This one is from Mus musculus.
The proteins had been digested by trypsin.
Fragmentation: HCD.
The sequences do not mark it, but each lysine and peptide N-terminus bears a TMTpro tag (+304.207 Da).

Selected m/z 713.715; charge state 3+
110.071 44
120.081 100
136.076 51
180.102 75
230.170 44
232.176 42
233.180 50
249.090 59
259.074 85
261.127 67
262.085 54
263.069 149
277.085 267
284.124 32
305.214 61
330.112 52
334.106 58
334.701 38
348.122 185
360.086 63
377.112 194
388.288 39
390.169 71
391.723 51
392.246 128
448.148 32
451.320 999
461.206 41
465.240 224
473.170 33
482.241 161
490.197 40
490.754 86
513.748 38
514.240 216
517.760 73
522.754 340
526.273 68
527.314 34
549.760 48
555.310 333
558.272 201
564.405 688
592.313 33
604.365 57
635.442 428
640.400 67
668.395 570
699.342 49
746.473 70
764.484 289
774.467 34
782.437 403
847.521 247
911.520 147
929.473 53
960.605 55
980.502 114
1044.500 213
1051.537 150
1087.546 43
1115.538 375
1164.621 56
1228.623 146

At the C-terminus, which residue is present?
Lysine, i.e. K.

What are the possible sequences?
SYLNM(ox)DAIM(ox)EAIK
Confidence: high

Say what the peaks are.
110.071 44 ?
120.081 100 ?
136.076 51 immonium Y
180.102 75 ?
230.170 44 ?
232.176 42 ?
233.180 50 ?
249.090 59 internal M(ox)E-CO
259.074 85 internal M(ox)E-H2O
261.127 67 internal IM(ox)
262.085 54 internal NM(ox)
263.069 149 internal M(ox)D
277.085 267 internal M(ox)E
284.124 32 ?
305.214 61 intact tag
330.112 52 internal M(ox)EA-H2O
334.106 58 internal M(ox)DA
334.701 38 ?
348.122 185 internal M(ox)EA
360.086 63 ?
377.112 194 internal NM(ox)D
388.288 39 ?
390.169 71 internal IM(ox)E
391.723 51 ?
392.246 128 b1
448.148 32 internal NM(ox)DA
451.320 999 y1
461.206 41 internal AIM(ox)E
465.240 224 ?
473.170 33 ?
482.241 161 ?
490.197 40 internal LNM(ox)D
490.754 86 ?
513.748 38 ?
514.240 216 ?
517.760 73 ?
522.754 340 ?
526.273 68 ?
527.314 34 a2
549.760 48 ?
555.310 333 b2
558.272 201 ?
564.405 688 y2
592.313 33 ?
604.365 57 ?
635.442 428 y3
640.400 67 a3
668.395 570 b3
699.342 49 ?
746.473 70 y4-H2O
764.484 289 y4
774.467 34 ?
782.437 403 b4
847.521 247 y5-CH4SO
911.520 147 y5
929.473 53 b5
960.605 55 y6-CH4SO
980.502 114 b6-CH4SO
1044.500 213 b6
1051.537 150 b7-CH4SO
1087.546 43 a7
1115.538 375 b7
1164.621 56 b8-CH4SO
1228.623 146 b8

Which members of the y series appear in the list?
y1, y2, y3, y4 and y5.

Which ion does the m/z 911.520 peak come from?
The peak at m/z 911.520 is the ion y5, which here means the last 5 residues (MEAIK), charge 1+.

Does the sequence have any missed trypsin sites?
Zero.